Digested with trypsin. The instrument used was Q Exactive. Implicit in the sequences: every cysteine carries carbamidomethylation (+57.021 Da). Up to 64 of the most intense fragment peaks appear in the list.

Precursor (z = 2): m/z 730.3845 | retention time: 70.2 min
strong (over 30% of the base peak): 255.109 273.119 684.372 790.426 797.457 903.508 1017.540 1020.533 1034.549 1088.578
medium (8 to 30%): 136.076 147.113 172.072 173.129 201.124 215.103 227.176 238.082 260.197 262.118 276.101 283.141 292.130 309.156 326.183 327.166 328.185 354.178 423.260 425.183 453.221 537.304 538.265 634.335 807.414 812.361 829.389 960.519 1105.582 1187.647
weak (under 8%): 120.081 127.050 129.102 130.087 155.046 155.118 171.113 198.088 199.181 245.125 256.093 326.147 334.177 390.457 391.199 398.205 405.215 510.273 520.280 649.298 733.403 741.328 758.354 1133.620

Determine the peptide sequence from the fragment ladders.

Precursor neutral mass is 1458.754 Da (m/z 730.3845, charge state 2+).

With water plus a proton (19.018) as the starting point, the y ladder from the C-terminus reads:
y1 147.113: +128.095 = K
y2 260.197: +113.084 = L/I
y3 423.260: +163.063 = Y
y4 537.304: +114.044 = N
y5 684.372: +147.068 = F
y6 797.457: +113.085 = L/I
y7 960.519: +163.062 = Y
y8 1017.540: +57.021 = G
y9 1088.578: +71.038 = A
y10 1187.647: +99.069 = V
Final y -> MH+: 272.11 = a stretch of undetermined residues

b series, N-terminal residue first, counted from a proton (1.007):
b2 172.072: +171.065 = possibly G + N
b3 273.119: +101.047 = T

The steps fix [171.065 Da]TVAGYLFNYLK, where a mass stands for residues that they leave open. Mass does not tell L from I, so L stands for either.

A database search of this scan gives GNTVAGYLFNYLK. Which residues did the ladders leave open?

Gap 171.065 -> GN (171.064)
The peptide's calculated mass is 1458.751 Da.

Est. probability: 99%
Fragment annotation: 120.081 Imm-F; 129.102 y_1-H2O; 130.087 y_1-NH3; 136.076 Imm-Y; 147.113 y_1; 155.046 b_2-NH3; 172.072 b_2; 173.129 internal TV-CO; 201.124 internal TV; 245.125 a_3; 255.109 b_3-H2O; 256.093 b_3-NH3; 260.197 y_2; 262.118 internal FN; 273.119 b_3; 292.130 internal AGY; 334.177 internal GYL; 354.178 b_4-H2O; 391.199 internal NYL; 405.215 internal AGYL; 423.260 y_3; 425.183 internal FNY; 520.280 y_4-NH3; 537.304 y_4; 538.265 internal YLFN; 684.372 y_5; 797.457 y_6; 960.519 y_7; 1017.540 y_8; 1088.578 y_9; 1187.647 y_10
Likely co-fragmented peptide: LGANAMLGVSMAVAR, charge 2, m/z 730.89; its peaks: 171.113 b_2; 634.335 y_6; 733.403 y_7; 790.426 y_8; 903.508 y_9; 1034.549 y_10; 1105.582 y_11